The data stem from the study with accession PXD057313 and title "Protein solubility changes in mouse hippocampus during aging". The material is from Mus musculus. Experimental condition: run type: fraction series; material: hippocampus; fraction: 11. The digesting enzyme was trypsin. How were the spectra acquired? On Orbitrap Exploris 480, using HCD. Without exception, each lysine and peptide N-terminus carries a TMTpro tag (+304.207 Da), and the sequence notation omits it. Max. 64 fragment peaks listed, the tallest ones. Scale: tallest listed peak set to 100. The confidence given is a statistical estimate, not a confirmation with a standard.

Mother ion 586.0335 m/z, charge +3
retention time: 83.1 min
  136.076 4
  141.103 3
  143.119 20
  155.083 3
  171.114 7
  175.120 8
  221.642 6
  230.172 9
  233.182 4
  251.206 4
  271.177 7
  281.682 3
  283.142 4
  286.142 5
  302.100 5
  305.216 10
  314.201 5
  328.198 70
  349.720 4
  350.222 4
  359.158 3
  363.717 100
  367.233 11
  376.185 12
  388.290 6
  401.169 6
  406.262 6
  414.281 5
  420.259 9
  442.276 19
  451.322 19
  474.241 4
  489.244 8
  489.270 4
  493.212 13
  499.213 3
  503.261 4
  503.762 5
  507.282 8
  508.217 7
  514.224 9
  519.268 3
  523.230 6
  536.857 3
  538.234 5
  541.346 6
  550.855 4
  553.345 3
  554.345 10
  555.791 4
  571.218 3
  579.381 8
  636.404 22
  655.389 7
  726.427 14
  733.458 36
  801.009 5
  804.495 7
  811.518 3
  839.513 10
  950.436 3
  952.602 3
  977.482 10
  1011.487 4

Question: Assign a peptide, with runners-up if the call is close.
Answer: HVNALIAPGQK
Chance of being right: 99%

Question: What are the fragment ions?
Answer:
b4++	363.717
b3++	328.198
y4+	733.458
y3+	636.404
y1+	451.322
b1+	442.276
b4+	726.427
y4++	367.233
tag ion	305.216
b5+	839.513
b5++	420.259
y2+	579.381
b3+	655.389
b2++	271.177
y5+	804.495
b2+	541.346
b1++	221.642
a1+	414.281
internal PGQ	283.142
internal PG	155.083
y2-NH3++	281.682
b6+	952.602
a5+	811.518